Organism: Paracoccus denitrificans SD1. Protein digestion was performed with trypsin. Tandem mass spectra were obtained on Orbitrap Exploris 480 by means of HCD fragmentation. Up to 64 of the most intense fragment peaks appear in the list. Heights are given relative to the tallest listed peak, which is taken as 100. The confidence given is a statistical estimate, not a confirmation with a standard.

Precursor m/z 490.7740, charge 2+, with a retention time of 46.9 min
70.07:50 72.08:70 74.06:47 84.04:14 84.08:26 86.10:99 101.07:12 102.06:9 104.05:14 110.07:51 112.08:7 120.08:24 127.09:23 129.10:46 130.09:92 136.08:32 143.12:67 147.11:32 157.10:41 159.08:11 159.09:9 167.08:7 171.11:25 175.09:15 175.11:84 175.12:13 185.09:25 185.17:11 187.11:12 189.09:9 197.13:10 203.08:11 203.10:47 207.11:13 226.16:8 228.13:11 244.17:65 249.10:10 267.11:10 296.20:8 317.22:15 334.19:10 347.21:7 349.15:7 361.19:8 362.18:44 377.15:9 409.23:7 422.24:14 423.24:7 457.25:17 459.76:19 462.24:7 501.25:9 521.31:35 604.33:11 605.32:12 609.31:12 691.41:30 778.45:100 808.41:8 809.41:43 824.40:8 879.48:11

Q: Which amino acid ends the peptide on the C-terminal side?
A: Lysine, i.e. K.

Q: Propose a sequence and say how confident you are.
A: TTSGLGFGIK, 99%

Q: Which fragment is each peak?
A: a1 at 74.06 | imm(K-NH3) at 84.08 | imm(L/I) at 86.10 | imm(F) at 120.08 | y1-H2O at 129.10 | y1-NH3 at 130.09 | y1 at 147.11 | a2 at 175.11 | b2-H2O at 185.09 | b2 at 203.10 | internal GLG at 228.13 | y3 at 317.22 | y5 at 521.31 | y7 at 691.41 | y8 at 778.45

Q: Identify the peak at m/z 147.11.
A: For m/z 147.11, the assignment is y1: the last residue (K), charge 1+.

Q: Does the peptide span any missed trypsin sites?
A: No missed cleavages.

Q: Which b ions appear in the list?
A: b2.

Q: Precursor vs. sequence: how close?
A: Calculation gives m/z 490.7742, hence an error of -0.4 ppm.